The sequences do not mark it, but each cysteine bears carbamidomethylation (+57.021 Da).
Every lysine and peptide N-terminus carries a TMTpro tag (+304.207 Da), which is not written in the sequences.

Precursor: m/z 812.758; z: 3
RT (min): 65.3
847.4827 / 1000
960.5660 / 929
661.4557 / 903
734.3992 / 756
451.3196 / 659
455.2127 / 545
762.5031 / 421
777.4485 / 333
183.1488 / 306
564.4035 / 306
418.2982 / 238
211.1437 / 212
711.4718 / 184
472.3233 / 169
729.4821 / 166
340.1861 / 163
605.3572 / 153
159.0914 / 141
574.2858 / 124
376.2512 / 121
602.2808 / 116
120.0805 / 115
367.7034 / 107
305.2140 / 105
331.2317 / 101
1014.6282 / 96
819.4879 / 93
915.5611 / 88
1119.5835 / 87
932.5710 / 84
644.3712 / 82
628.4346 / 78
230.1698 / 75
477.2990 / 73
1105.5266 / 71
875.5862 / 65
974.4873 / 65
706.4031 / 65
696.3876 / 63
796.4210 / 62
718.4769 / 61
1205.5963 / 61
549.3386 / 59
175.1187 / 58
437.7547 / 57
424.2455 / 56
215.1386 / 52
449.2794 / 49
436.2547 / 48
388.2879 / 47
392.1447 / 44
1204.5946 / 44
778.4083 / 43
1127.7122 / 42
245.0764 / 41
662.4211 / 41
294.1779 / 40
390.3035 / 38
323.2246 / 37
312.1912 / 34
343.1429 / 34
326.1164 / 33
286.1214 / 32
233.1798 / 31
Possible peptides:
1) MLLDPMGGIVMTNDGN[+0.9840]AILR, 0.90
Molecular formula: C98[13C]7H179N25[15N]2O32S3
Theoretical neutral mass: 2435.2547 Da
Backbone bonds with an ion: 12 of 19
Protein: T-complex protein 1 subunit gamma (CCT3, P49368)
Location: 49-68
Organism: Homo sapiens
Explained peaks:
847.4827 / 1000 unknown
960.5660 / 929 unknown
661.4557 / 903 unknown
734.3992 / 756 unknown
451.3196 / 659 unknown
455.2127 / 545 unknown
762.5031 / 421 unknown
777.4485 / 333 b4
183.1488 / 306 unknown
564.4035 / 306 unknown
418.2982 / 238 unknown
211.1437 / 212 unknown
711.4718 / 184 unknown
472.3233 / 169 y4
729.4821 / 166 unknown
340.1861 / 163 unknown
605.3572 / 153 unknown
159.0914 / 141 unknown
574.2858 / 124 unknown
376.2512 / 121 unknown
602.2808 / 116 unknown
120.0805 / 115 unknown
367.7034 / 107 unknown
305.2140 / 105 tag ion
331.2317 / 101 unknown
1014.6282 / 96 unknown
819.4879 / 93 unknown
915.5611 / 88 unknown
1119.5835 / 87 b8
932.5710 / 84 unknown
644.3712 / 82 y6
628.4346 / 78 unknown
230.1698 / 75 unknown
477.2990 / 73 unknown
1105.5266 / 71 y10
875.5862 / 65 unknown
974.4873 / 65 y9
706.4031 / 65 unknown
696.3876 / 63 unknown
796.4210 / 62 unknown
718.4769 / 61 unknown
1205.5963 / 61 y11 M+1
549.3386 / 59 b2
175.1187 / 58 y1
437.7547 / 57 unknown
424.2455 / 56 unknown
215.1386 / 52 unknown
449.2794 / 49 unknown
436.2547 / 48 b1
388.2879 / 47 unknown
392.1447 / 44 unknown
1204.5946 / 44 y11
778.4083 / 43 unknown
1127.7122 / 42 unknown
245.0764 / 41 unknown
662.4211 / 41 b3
294.1779 / 40 y5++
390.3035 / 38 unknown
323.2246 / 37 unknown
312.1912 / 34 unknown
343.1429 / 34 unknown
326.1164 / 33 unknown
286.1214 / 32 unknown
233.1798 / 31 unknown

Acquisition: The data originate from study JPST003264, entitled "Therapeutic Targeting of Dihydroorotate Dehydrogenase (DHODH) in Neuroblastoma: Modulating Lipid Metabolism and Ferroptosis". Species sampled: Homo sapiens. Conditions of this sample: strain: SK-N-BE(2)C; material: cells; medium: DMEM with 10% fetal bovine serum; mixed conditions: Regorafenib vs DMSO vehicle, DHODH shRNA knockdown vs LacZ control; fraction: fraction 7. Peptides were produced with trypsin as the protease. Precursors were fragmented using HCD; instrument: Orbitrap Fusion Lumos.